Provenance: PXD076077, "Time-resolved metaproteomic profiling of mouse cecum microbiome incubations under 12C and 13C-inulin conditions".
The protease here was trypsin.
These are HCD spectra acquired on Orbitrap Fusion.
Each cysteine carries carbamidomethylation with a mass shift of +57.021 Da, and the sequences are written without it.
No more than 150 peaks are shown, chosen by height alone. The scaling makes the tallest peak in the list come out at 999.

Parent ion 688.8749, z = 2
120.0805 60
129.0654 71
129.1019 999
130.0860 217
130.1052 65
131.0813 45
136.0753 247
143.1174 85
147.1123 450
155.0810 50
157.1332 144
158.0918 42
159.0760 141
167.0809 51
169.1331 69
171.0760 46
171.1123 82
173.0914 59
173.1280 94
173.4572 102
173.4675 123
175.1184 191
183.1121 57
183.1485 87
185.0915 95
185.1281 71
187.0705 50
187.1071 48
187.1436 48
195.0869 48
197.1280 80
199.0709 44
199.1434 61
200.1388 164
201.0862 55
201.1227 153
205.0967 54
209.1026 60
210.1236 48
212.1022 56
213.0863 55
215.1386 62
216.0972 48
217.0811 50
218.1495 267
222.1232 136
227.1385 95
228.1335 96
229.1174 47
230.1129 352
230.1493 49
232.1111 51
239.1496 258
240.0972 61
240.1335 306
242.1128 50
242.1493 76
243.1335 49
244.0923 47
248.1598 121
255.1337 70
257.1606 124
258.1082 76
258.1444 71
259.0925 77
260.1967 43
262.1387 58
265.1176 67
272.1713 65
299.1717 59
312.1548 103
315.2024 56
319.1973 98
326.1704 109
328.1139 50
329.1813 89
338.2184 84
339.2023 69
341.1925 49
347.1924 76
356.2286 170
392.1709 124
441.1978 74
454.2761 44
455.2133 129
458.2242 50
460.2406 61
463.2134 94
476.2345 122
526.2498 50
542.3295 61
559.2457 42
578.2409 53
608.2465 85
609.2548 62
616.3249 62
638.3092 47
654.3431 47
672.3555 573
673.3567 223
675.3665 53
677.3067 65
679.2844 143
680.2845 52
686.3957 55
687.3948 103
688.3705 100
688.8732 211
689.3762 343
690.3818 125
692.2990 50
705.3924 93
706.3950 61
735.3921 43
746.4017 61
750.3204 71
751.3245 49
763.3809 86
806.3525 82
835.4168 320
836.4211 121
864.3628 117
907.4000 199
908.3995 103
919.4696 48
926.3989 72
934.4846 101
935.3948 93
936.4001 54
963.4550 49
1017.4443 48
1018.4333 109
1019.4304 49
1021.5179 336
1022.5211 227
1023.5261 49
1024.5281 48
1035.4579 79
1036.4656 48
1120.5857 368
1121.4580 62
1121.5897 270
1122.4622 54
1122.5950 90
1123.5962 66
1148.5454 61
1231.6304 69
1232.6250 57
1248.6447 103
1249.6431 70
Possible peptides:
1) KQVSVYPVEEAK (0.99)
Elemental formula: C62H101N15O20
Precursor mass error: +0.4 ppm
Share of listed intensity explained: 50%
Backbone bonds with an ion: 10 of 11
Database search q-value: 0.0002
Observed mass: 1375.735 Da
Order taken from the database: P7-V8
Interpreted peaks:
y1-H2O 129.1019
y1-NH3 130.0860
y1-H2O isotope 130.1052
Y immonium 136.0753
y1 147.1123
y2-H2O 200.1388
y2-NH3 201.1227
y2 218.1495
b2-H2O 239.1496
b2-NH3 240.1335
b2 257.1606
int. PVE 326.1704
y3-H2O 329.1813
b3-H2O 338.2184
b3-NH3 339.2023
y3 347.1924
b3 356.2286
int. PVEE 455.2133
y4-H2O 458.2242
y4 476.2345
int. PVEEA 526.2498
b5 542.3295
y6-H2O 654.3431
y6 672.3555
y6 isotope 673.3567
p++ 688.8732
p++ isotope 689.3762
b6 705.3924
b6 isotope 706.3950
y7 835.4168
y7 isotope 836.4211
y8 934.4846
y9 1021.5179
y9 isotope 1022.5211
y9 2nd isotope 1023.5261
y9 3rd isotope 1024.5281
y10 1120.5857
y10 isotope 1121.5897
y10 2nd isotope 1122.5950
y10 3rd isotope 1123.5962
y11 1248.6447
y11 isotope 1249.6431